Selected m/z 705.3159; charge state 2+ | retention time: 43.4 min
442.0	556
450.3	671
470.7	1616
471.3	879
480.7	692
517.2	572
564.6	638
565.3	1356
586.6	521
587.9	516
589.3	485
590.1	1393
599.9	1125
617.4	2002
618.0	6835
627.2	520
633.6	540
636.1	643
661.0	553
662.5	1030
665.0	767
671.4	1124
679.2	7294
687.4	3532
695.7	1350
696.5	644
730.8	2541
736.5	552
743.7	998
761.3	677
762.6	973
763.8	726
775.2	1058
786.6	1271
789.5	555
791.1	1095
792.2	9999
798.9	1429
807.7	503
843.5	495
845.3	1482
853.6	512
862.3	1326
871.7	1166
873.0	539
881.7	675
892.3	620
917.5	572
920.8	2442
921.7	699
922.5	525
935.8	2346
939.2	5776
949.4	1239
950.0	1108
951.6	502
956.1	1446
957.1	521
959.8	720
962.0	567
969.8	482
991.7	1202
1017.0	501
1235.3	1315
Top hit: [Gln->pyro-Glu]-QMDLFLNDM[Oxidation]QR
Confidence: 99%
Calculated mass: 1408.6115 Da
Explained intensity: 39%
Taxon: Trichococcus patagoniensis
Fragment assignments: a5 590.1, b5 618.0, y5 679.2, y6-NH3 775.2, y6 792.2, b7 845.3, y7 939.2, b10 1235.3

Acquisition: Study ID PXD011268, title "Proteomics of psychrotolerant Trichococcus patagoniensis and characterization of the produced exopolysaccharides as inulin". Sample species: Trichococcus patagoniensis. Protein cleavage by trypsin. Fragmentation by CID; spectra measured on LTQ Orbitrap. The fragment scans are low resolution (about ±0.5 m/z).